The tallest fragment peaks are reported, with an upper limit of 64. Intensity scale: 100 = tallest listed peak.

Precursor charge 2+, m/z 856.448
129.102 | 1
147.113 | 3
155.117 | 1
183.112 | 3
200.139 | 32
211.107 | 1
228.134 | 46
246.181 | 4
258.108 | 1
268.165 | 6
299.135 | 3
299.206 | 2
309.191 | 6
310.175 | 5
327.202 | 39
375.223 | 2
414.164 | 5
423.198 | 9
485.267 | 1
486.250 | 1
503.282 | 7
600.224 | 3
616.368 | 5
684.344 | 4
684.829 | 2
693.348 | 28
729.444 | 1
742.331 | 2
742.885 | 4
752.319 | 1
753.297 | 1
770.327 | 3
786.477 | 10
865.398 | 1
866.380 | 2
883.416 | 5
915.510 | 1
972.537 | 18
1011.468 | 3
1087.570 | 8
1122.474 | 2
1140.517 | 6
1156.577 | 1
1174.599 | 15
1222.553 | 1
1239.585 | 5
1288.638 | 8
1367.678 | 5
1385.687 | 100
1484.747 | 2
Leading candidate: NLVPNSDGEGLIQEVK, probability 0.99
PTMs: none; Monoisotopic mass: 1710.8788 Da; Cleavages seen: 14 of 15; Taxon: Sordaria macrospora; Precursor neutral mass: 1710.881 Da
Marked peaks: 1385.687 is y13 | 228.134 is b2 | 327.202 is b3 | 200.139 is a2 | 693.348 is y13++ | 972.537 is y9 | 1174.599 is y11 | 786.477 is y7 | 1288.638 is y12 | 1087.570 is y10 | 503.282 is y4 | 309.191 is b3-H2O | 616.368 is y5 | 414.164 is int. PNSD | 1367.678 is y13-H2O | 310.175 is b3-NH3 | 684.344 is y13-H2O++ | 246.181 is y2 | 742.885 is y14++ | 600.224 is int. PNSDGE | 299.135 is int. PNS | 147.113 is y1 | 684.829 is y13-NH3++ | 375.223 is y3 | 299.206 is a3 | 1484.747 is y14 | 211.107 is b2-NH3 | 729.444 is y6 | 129.102 is y1-H2O | 485.267 is y4-H2O | 915.510 is y8 | 486.250 is y4-NH3 | 1156.577 is y11-H2O | 258.108 is int. QE

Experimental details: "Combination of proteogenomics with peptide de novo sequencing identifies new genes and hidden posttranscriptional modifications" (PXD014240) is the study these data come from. Origin (species): Sordaria macrospora. The sample: strain: R19027 (wild type); genotype: wild type; genome: PRJNA391581; material: mycelium; time: 7 days; medium: BMM liquid medium; method: trypsin digestion, pH 8. The proteins had been digested by trypsin.